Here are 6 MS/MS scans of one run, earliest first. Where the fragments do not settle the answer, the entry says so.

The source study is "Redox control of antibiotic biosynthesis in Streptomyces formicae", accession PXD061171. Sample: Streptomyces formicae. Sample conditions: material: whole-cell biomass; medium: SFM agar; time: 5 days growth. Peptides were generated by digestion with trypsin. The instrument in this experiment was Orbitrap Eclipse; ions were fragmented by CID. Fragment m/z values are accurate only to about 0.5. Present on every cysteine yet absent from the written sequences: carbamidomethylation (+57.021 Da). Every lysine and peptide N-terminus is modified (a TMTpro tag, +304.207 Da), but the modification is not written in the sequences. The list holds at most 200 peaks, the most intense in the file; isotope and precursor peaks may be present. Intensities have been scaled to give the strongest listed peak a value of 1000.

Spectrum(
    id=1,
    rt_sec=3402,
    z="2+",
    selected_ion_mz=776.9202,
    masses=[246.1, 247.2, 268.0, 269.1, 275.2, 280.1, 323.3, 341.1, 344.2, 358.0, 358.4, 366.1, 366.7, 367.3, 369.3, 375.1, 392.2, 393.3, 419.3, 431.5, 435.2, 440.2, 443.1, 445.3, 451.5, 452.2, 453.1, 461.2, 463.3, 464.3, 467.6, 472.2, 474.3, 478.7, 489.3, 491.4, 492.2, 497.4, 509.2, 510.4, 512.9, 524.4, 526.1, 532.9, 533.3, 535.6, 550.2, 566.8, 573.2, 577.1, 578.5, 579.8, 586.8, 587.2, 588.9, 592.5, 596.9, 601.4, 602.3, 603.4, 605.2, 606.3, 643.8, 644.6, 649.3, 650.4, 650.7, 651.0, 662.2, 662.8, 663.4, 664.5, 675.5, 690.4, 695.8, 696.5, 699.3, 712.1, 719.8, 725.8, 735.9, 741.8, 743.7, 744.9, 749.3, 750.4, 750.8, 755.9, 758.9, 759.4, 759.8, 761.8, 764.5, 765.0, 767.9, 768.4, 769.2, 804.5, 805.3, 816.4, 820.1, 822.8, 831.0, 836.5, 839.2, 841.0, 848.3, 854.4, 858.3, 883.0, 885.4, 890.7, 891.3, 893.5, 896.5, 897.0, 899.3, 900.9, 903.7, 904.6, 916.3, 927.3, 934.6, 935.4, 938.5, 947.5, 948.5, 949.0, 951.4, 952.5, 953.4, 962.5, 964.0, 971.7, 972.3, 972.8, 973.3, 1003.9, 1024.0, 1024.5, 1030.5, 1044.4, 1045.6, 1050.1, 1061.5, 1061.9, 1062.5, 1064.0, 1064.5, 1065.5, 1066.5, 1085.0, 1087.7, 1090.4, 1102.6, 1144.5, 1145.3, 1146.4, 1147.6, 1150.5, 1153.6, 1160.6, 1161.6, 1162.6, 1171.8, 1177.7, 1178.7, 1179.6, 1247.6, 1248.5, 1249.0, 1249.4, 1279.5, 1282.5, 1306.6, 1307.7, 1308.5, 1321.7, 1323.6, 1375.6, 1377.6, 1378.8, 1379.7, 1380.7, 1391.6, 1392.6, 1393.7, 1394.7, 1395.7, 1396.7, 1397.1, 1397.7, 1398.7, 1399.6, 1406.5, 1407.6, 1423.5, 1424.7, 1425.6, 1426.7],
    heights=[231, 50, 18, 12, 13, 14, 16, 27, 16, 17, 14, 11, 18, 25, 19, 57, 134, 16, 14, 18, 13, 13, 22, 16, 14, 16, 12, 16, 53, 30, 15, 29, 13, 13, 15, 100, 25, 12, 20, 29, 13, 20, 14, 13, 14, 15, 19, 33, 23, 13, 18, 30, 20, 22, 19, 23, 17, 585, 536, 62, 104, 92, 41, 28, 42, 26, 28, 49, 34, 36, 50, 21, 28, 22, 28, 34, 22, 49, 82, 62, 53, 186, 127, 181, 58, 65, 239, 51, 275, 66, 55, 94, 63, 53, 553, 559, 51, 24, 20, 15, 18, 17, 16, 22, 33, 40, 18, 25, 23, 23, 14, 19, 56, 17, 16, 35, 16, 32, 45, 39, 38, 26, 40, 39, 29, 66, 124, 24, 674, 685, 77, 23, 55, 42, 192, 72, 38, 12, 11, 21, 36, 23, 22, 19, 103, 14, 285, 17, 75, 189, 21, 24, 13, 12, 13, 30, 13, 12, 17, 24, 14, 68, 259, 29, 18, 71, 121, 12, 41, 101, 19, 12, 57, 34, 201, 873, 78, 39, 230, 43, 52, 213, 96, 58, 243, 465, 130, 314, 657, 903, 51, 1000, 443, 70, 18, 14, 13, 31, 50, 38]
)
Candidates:
1) SVN(deam)GSSDILEAR	85%
Theoretical neutral mass: 1551.8065 Da; Intensity explained: 29%; Order not shown by the fragments: S6-D7
Ions assigned:
y2 246.1
y3 375.1
b1 392.2
b1 isotope 393.3
a2 463.3
b2 491.4
b2 isotope 492.2
y5 601.4
b3 606.3
b4 663.4
b4 isotope 664.5
y6-NH3 699.3
b5 750.4
precursor-H2O 2+ 768.4
y9 947.5
b7 952.5
b7 isotope 953.4
y10 1062.5
b8 1065.5
b8 isotope 1066.5
y11-NH3 1144.5
b9-H2O 1160.6
y11 1161.6
y11 isotope 1162.6
b9 1178.7
b9 isotope 1179.6
b10 1307.7
b10 isotope 1308.5
b11 1378.8
b11 isotope 1379.7

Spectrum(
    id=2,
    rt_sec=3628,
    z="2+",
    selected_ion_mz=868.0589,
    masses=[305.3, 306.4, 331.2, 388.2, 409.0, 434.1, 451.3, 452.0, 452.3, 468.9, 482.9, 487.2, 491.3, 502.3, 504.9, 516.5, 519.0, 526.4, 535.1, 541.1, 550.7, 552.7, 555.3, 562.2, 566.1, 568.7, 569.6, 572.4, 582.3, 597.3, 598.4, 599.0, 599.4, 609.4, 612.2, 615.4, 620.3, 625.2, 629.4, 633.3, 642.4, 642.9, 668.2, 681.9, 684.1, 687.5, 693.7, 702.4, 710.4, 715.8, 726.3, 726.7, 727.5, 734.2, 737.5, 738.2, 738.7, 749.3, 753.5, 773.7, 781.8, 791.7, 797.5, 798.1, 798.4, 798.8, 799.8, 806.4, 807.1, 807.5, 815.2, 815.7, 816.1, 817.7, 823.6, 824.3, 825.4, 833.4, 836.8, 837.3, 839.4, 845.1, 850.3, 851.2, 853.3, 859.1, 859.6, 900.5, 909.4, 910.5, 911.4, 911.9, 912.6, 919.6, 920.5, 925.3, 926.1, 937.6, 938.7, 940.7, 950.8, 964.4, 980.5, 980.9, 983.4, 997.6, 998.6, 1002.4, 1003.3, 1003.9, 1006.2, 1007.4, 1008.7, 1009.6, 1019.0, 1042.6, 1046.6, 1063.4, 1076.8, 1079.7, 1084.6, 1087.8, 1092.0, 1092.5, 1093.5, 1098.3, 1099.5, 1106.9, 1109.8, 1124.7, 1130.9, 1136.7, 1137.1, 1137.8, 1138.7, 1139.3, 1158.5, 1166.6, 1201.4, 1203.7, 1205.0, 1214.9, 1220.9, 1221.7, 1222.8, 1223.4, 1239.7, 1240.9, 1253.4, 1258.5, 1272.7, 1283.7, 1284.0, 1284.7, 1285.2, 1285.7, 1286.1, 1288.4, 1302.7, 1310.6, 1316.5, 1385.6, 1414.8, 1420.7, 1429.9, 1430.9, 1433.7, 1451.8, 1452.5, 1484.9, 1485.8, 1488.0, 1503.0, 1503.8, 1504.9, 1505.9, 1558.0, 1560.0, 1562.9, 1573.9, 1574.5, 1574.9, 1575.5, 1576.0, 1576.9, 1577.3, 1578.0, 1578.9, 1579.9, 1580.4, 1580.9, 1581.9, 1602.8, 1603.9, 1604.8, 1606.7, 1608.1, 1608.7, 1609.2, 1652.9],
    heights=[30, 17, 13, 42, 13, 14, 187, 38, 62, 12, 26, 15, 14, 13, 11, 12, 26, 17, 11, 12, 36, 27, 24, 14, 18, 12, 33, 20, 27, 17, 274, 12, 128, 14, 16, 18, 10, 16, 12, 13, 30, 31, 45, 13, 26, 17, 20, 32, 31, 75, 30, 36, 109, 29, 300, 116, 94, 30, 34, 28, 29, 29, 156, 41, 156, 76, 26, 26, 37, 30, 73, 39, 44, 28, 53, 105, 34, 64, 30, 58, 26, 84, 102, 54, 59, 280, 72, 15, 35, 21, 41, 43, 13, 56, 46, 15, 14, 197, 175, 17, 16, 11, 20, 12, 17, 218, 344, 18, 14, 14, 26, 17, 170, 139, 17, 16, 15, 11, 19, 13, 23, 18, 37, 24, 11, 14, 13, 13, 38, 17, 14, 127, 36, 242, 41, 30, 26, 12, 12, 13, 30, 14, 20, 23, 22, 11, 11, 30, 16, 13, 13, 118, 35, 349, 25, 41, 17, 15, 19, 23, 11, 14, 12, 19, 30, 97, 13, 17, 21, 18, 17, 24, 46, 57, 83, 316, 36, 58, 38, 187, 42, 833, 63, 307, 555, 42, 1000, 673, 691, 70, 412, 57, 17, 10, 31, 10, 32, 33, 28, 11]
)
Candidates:
1) KSIAQFK isolated at M+1	70%
2) KSIAQ(deam)FK	10%
Ions assigned under the best match:
y1 451.3
y2 598.4
b1 737.5
y4 797.5
b2-NH3 807.5
b3-H2O 919.6
b3 937.6
y6 997.6
b4 1008.7
b4 isotope 1009.6
b5 1136.7
b6 1283.7

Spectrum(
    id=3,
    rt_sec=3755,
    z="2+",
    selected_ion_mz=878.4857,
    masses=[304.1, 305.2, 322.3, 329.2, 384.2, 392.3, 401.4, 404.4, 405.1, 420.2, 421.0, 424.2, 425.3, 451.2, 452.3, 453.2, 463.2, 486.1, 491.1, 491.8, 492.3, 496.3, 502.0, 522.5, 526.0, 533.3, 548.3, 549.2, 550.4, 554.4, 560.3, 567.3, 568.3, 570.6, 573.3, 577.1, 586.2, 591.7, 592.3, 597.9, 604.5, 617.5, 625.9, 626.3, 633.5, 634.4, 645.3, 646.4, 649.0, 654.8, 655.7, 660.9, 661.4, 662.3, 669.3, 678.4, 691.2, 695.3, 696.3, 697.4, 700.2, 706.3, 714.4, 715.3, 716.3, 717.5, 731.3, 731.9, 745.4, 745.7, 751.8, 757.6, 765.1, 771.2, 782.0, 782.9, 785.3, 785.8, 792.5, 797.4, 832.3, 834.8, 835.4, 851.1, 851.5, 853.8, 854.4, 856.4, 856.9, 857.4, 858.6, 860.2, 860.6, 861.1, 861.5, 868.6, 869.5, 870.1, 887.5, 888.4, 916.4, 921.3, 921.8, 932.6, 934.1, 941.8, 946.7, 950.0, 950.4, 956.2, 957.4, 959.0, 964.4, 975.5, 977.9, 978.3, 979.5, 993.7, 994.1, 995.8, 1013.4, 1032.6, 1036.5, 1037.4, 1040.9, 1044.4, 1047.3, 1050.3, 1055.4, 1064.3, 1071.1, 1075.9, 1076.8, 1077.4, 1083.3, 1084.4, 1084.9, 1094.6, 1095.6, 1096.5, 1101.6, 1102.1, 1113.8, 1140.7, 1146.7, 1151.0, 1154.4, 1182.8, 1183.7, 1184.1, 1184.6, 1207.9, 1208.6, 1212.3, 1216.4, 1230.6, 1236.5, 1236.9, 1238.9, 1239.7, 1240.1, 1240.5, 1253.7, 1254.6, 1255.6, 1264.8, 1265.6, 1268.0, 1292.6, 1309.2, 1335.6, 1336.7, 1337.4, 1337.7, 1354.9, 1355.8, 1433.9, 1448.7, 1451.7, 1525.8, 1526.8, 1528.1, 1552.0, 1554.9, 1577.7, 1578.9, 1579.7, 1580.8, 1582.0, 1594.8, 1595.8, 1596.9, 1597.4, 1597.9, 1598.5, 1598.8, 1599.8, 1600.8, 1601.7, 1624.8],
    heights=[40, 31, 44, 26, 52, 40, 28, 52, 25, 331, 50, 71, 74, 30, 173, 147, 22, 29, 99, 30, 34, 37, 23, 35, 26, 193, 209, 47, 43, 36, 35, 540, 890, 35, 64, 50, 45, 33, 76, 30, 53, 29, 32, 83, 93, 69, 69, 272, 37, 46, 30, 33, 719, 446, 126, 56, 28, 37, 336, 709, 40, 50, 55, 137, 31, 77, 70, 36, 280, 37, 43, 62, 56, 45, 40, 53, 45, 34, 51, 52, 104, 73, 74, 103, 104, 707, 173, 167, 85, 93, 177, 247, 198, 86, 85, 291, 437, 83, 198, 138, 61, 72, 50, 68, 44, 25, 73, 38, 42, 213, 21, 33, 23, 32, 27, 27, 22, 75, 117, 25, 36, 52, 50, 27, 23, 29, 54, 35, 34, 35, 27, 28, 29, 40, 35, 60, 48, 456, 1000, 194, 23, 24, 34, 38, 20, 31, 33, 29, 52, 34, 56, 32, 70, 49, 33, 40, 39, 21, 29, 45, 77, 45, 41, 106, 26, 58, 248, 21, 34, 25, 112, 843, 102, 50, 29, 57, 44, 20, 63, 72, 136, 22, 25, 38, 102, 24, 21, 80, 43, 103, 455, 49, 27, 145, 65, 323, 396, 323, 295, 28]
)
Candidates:
1) DAGLPEPVVATPER isolated at M+1	99%
Theoretical neutral mass: 1753.9535 Da; Intensity explained: 19%; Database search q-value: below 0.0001; Order not shown by the fragments: P5-E6, P7-V9, T11-P12
Ions assigned:
y2 304.1
y3-NH3 384.2
a1 392.3
b1 420.2
b1 isotope 421.0
b2 491.1
b3 548.3
b3 isotope 549.2
y5 573.3
b4 661.4
y8-NH3 851.5
y8 868.6
b6 887.5
b6 isotope 888.4
y10 1094.6
b9 1182.8
b10 1253.7
y13 1335.6
b11-H2O 1336.7
b12-H2O 1433.9
b13 1580.8
b13 isotope 1582.0

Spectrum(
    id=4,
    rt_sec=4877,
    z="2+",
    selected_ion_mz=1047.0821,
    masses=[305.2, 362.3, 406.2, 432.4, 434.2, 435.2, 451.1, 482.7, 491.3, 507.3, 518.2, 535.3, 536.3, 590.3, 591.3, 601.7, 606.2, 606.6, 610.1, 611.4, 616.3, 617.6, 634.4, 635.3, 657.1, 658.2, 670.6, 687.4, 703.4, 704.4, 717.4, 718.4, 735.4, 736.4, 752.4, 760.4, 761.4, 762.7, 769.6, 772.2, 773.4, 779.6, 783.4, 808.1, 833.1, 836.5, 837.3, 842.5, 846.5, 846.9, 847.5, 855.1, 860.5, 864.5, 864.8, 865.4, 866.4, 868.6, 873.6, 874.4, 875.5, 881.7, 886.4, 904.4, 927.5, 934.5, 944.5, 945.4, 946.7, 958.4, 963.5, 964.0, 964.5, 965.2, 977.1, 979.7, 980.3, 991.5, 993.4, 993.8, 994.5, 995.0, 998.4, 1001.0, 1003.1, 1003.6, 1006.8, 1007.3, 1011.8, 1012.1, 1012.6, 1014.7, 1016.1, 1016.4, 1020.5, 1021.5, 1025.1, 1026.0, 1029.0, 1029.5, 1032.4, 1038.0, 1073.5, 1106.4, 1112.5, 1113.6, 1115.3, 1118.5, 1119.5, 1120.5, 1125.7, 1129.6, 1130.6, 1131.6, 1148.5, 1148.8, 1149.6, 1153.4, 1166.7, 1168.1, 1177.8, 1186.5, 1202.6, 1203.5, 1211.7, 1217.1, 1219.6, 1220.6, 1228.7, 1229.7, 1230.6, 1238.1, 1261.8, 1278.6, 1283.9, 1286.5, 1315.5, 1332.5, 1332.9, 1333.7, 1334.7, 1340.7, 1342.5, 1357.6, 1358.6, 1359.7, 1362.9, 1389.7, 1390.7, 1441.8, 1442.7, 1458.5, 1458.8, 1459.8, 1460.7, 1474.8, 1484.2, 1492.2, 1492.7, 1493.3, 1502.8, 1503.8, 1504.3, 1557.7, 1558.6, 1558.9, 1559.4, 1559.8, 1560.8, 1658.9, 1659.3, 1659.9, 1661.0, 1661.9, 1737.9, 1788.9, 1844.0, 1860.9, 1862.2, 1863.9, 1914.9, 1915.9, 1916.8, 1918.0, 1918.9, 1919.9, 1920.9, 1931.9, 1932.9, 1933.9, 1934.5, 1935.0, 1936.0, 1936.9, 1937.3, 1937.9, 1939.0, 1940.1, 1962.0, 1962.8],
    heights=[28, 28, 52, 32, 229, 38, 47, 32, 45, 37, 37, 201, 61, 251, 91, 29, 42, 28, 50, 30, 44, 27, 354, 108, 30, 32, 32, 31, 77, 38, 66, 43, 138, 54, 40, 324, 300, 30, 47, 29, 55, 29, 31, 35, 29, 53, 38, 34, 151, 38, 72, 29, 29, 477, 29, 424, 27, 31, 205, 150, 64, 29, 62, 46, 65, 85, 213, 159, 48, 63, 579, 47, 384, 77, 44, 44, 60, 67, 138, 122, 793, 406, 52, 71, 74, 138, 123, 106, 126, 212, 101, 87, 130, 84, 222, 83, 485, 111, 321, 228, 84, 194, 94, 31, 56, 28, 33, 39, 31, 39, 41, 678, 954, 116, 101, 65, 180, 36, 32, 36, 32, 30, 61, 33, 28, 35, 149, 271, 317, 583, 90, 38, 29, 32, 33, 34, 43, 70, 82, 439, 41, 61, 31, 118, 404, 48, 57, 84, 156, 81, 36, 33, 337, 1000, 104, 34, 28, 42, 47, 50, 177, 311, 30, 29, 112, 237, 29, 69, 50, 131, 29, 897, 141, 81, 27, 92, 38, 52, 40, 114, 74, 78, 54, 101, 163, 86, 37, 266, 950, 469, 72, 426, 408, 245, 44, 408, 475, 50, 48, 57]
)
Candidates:
1) ETVTEVGQALGIGTSVAR isolated at M+1	90%
2) ETVTEVGQ(deam)ALGIGTSVAR	5%
Theoretical neutral mass: 2091.1496 Da; Intensity explained: 29%; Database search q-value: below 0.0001; Order not shown by the fragments: G13-T14, S15-A17
Ions assigned under the best match:
a1 406.2
y4 432.4
b1 434.2
b1 isotope 435.2
a2 507.3
b2 535.3
b2 isotope 536.3
y6 590.3
y6 isotope 591.3
b3-H2O 616.3
b3 634.4
b3 isotope 635.3
y7 703.4
y7 isotope 704.4
b4-H2O 717.4
b4 735.4
b4 isotope 736.4
y8 760.4
a5 836.5
b5-H2O 846.5
b5 864.5
y9 873.6
y10-NH3 927.5
y10 944.5
y10 isotope 945.4
b6 963.5
b7 1020.5
b7 isotope 1021.5
y12 1129.6
b8-H2O 1130.6
b8 1148.5
b9-NH3 1202.6
b9-NH3 isotope 1203.5
b9 1219.6
y13 1228.7
y14-NH3 1340.7
y14 1357.6
b11 1389.7
y15-NH3 1441.8
y15-NH3 isotope 1442.7
y15 1458.8
a12 1474.8
b12 1502.8
y17 1658.9
b17 1918.0

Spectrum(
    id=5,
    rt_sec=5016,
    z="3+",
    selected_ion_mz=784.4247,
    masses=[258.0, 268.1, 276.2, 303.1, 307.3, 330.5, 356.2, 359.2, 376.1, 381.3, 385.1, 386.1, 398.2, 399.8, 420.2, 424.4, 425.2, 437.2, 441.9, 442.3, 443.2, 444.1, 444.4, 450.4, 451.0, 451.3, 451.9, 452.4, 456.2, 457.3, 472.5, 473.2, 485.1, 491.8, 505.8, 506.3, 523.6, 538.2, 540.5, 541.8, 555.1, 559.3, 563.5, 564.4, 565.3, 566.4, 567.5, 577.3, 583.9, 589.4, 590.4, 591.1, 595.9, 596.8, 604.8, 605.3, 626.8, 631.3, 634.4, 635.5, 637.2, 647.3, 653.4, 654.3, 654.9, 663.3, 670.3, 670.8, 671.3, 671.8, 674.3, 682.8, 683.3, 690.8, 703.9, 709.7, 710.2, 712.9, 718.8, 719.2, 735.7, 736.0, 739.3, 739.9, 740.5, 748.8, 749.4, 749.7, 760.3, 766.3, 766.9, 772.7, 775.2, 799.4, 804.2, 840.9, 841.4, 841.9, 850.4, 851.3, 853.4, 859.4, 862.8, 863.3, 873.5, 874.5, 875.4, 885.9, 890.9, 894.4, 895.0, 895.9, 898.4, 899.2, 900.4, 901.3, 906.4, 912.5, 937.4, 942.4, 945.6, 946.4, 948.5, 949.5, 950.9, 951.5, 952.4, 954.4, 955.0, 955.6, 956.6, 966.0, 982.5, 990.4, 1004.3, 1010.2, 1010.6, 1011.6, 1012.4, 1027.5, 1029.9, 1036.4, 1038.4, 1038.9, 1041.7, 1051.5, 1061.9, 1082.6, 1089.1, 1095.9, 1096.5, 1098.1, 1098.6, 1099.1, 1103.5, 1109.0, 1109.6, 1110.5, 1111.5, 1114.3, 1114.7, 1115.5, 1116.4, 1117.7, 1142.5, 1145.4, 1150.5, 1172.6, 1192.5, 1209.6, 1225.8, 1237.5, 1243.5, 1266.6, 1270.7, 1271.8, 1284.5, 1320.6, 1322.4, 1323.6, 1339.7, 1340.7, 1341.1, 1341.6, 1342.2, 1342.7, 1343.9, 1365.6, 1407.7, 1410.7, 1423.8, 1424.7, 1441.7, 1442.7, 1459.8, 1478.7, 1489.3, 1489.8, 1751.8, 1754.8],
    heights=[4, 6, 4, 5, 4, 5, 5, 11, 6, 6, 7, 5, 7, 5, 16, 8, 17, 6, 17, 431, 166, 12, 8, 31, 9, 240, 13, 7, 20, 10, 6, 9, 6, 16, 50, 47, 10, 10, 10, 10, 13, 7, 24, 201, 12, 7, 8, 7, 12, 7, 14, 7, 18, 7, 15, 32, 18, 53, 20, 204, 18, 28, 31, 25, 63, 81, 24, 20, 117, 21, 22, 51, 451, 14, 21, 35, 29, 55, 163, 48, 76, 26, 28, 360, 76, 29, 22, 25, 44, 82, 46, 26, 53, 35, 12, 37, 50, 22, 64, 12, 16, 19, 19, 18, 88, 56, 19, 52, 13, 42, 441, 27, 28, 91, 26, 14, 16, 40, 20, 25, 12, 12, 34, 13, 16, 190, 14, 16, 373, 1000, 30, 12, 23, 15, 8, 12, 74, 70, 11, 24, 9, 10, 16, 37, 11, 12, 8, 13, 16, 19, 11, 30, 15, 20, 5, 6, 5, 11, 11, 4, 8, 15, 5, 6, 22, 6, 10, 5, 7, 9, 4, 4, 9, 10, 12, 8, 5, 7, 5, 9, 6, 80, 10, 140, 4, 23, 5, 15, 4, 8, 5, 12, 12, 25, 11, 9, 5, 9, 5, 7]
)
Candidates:
1) DAVGLLHPEESLDLDPGLR isolated at M+1	99%
Theoretical neutral mass: 2349.2501 Da; Intensity explained: 26%; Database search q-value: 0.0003; Order not shown by the fragments: D1-G4, P8-E10, L12-D13, L14-D15, P16-R19
Ions assigned:
y4 442.3
y4 isotope 443.2
b7 2+ 505.8
b4 647.3
y6-NH3 653.4
y6 670.3
y12 2+ 671.3
b10 2+ 683.3
y13 2+ 739.3
b5 760.3
b13 2+ 840.9
b6 873.5
b6 isotope 874.5
y8 898.4
b15 2+ 955.0
b7 1010.6
y12 1340.7

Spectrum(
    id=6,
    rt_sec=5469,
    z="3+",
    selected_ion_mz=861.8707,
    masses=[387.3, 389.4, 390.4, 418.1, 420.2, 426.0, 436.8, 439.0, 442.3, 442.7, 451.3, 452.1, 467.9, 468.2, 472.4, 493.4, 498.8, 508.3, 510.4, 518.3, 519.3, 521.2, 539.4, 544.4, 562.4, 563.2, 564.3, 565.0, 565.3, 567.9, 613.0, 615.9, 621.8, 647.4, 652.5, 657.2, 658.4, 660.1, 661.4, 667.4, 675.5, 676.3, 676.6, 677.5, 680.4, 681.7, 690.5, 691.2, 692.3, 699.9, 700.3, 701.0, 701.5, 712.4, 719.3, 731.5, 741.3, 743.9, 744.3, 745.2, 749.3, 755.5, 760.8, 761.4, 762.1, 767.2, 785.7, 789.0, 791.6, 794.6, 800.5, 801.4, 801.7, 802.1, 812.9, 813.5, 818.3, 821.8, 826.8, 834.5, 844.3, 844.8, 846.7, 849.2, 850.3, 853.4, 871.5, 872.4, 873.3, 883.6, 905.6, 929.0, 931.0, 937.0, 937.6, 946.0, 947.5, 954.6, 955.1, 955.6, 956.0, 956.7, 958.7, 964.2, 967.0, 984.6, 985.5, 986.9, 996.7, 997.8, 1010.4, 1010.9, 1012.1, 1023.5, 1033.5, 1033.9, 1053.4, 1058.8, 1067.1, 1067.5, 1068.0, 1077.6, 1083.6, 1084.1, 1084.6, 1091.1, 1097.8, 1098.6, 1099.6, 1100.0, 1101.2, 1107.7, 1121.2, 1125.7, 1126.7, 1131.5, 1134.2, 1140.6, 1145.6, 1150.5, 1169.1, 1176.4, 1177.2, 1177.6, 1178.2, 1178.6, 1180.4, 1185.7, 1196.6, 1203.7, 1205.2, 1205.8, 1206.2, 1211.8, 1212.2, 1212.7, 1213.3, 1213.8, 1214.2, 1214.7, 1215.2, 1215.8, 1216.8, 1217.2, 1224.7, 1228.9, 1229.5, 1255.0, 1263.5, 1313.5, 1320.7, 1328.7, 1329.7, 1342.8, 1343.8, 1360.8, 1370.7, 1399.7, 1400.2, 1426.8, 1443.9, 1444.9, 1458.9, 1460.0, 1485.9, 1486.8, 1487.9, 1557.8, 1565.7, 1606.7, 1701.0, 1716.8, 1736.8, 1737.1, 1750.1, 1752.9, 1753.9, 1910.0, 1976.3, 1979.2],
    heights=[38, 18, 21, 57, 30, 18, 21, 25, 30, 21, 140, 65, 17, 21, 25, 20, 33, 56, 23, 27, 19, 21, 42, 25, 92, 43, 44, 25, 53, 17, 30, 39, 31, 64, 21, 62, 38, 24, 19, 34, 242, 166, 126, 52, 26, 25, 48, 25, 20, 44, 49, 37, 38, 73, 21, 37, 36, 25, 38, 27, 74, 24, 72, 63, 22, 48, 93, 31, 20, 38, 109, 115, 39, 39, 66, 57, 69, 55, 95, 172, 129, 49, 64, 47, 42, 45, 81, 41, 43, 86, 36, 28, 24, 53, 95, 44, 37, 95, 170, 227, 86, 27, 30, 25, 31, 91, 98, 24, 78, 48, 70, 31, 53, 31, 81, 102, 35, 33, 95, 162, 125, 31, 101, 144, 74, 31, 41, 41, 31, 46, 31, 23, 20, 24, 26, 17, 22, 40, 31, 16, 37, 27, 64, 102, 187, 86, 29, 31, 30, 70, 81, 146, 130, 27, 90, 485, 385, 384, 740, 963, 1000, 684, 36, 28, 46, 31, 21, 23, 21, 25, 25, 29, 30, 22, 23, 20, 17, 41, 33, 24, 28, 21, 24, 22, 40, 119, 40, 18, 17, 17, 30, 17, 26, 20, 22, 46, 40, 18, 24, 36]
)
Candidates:
1) LGSLPVILSGSEELKK isolated at M+1	90%
Theoretical neutral mass: 2581.5876 Da; Intensity explained: 10%; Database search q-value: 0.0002; Order not shown by the fragments: G2-S3, P5-V6, S9-S11
Ions assigned:
y1 451.3
b3 562.4
b3 isotope 563.2
b4 675.5
y9 2+ 800.5
b6 871.5
b6 isotope 872.4
y2 883.6
y12 2+ 955.1
b7 984.6
y3 996.7
y3 isotope 997.8
y15 2+ 1083.6
b8 1097.8
y4 1125.7
b11 1328.7
b11 isotope 1329.7
y8 1485.9